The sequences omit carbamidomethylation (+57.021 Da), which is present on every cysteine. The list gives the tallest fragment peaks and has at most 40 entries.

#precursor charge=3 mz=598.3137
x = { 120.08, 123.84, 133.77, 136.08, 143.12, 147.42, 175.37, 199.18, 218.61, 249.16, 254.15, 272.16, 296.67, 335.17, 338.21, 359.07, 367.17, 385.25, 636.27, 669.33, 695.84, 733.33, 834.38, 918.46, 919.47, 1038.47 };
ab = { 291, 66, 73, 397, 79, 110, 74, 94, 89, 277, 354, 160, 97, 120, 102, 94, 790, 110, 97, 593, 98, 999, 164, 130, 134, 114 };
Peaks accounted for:
imm F	120.08
b3-H2O	254.15
b3	272.16
y6-CH4SO++	335.17
y6++	367.17
b4	385.25
y5	636.27
y6-CH4SO	669.33
y13-H2O++	695.84
y6	733.33
y7	834.38
y9	1038.47
First choice: ASIILSGLGFTPDM[+15.9949]QAR - 90%
Calculated mass: 1791.9189 Da
Mass error: +0.2 ppm
Intensity explained: 68%
Backbone bonds with an ion: 6 of 16
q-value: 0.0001
Protein: ATP-binding cassette sub-family F member 3 (LOC113504503, A0A7E5WR56)
Order not fixed by the main ion series: A1-I3, L5-L8, G9-F10, D13-R17

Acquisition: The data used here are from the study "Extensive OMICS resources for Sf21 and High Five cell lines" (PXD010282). The study covers Spodoptera frugiperda and Trichoplusia ni. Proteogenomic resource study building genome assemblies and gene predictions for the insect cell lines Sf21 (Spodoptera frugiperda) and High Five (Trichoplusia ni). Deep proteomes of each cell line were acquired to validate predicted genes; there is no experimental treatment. Sample details: strain: High Five; material: cells; extract: tryptic peptides, high pH reversed-phase prefractionated; method: MaxQuant Andromeda peak list, HCD FTMS. enzyme=trypsin. Fragments with a clear isotope pattern were recalculated as singly charged ions.